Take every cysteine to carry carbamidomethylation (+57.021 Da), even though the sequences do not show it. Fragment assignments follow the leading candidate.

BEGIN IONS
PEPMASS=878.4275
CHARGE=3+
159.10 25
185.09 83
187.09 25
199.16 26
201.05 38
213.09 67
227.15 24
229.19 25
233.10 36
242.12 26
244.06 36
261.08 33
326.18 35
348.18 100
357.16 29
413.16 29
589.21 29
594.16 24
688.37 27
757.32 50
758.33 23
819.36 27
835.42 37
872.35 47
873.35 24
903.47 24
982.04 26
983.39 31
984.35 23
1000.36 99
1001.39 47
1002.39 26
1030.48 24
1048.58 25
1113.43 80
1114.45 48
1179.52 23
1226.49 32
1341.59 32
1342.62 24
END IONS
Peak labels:
- y1, 185.09
- y2, 348.18
- y4, 594.16
- y5, 757.32
- y6, 872.35
- y7, 1000.36
- y8, 1113.43
- y9, 1226.49
- y10, 1341.59
- b2, 213.09
- b3, 326.18
- b6, 688.37
- b7, 819.36
- b9, 1048.58
- b10, 1179.52
- y7-NH3, 983.39
- b8-NH3, 903.47
- b9-H2O, 1030.48
- y5 13C, 758.33
- y6 13C, 873.35
- y7-NH3 13C, 984.35
- y7 13C, 1001.39
- y8 13C, 1114.45
- y10 13C, 1342.62
Best hit: VLLFSQMTQMLDILQDYMDYR(+10.01) (confident, 99%)
Mods: a heavy SILAC label on R21 | Calculated mass: 2632.2615 Da | Precursor mass error: -0.3 ppm | Matched intensity: 68% | Organism: Homo sapiens

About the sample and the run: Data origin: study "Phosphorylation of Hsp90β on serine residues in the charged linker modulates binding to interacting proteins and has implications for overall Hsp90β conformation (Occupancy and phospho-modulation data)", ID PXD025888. The sample is from Homo sapiens. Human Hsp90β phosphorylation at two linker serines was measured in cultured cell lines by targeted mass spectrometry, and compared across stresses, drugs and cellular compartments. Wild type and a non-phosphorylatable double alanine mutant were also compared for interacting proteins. Instrument for these spectra: Orbitrap Fusion. Low-resolution MS/MS; allow 0.5 m/z on fragment masses.